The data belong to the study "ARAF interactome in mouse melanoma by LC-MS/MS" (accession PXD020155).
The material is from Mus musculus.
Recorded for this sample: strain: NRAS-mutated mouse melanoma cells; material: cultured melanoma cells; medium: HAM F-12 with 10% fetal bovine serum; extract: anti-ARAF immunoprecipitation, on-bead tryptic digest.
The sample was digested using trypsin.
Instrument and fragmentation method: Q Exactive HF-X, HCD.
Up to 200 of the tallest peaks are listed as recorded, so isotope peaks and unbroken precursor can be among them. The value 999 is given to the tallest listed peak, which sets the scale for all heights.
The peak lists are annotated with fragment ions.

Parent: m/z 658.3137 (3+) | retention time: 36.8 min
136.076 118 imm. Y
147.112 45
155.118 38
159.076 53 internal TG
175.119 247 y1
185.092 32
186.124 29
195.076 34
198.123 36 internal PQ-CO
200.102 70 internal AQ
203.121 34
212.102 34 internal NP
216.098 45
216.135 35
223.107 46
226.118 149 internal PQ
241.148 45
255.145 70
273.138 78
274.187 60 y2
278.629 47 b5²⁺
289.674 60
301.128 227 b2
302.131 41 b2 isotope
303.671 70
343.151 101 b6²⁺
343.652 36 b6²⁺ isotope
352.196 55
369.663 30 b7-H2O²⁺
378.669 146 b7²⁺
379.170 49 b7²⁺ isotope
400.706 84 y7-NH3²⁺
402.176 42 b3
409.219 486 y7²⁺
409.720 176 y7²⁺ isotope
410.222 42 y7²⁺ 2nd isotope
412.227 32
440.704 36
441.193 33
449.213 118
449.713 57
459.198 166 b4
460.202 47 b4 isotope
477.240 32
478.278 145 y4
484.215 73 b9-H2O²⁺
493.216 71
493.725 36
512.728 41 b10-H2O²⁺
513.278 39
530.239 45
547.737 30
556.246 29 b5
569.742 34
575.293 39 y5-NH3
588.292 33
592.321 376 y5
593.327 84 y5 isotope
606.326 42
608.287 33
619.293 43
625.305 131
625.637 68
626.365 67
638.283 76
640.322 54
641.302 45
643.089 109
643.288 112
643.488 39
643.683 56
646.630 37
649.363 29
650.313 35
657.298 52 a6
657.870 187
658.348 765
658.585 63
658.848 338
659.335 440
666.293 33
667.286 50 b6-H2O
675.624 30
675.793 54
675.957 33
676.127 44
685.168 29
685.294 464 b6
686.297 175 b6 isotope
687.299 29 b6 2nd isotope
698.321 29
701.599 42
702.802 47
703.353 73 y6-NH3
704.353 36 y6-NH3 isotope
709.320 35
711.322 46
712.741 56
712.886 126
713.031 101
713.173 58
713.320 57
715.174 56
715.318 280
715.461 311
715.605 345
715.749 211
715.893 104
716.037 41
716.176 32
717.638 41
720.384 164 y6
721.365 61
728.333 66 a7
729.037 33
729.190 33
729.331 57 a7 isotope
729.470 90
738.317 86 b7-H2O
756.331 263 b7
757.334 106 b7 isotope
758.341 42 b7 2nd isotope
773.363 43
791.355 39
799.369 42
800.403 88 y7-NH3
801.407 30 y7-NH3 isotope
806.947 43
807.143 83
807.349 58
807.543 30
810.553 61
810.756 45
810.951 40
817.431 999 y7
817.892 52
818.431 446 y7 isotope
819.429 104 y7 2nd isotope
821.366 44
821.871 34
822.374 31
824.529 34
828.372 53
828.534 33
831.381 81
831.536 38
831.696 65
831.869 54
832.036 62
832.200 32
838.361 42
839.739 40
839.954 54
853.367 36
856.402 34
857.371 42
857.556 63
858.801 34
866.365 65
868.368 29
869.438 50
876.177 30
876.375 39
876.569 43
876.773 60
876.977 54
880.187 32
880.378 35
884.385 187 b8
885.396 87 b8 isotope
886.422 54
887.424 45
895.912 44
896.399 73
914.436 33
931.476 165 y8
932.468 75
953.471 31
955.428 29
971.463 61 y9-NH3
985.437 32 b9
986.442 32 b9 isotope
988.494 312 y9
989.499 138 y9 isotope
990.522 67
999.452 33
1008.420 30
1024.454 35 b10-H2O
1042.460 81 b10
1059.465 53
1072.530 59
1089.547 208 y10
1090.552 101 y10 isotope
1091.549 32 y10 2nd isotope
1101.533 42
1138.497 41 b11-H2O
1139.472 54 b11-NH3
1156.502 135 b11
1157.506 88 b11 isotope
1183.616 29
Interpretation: HYTGPEAQTGNPQNGFVR
Match confidence: firm, 99%
Modifications: none; Precursor error: +0.3 ppm; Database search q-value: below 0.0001; From protein: Probable ATP-dependent RNA helicase DDX20 (Ddx20, Q9JJY4); Observed mass: 1971.919 Da; Order taken from the database: H1-Y2, G15-F16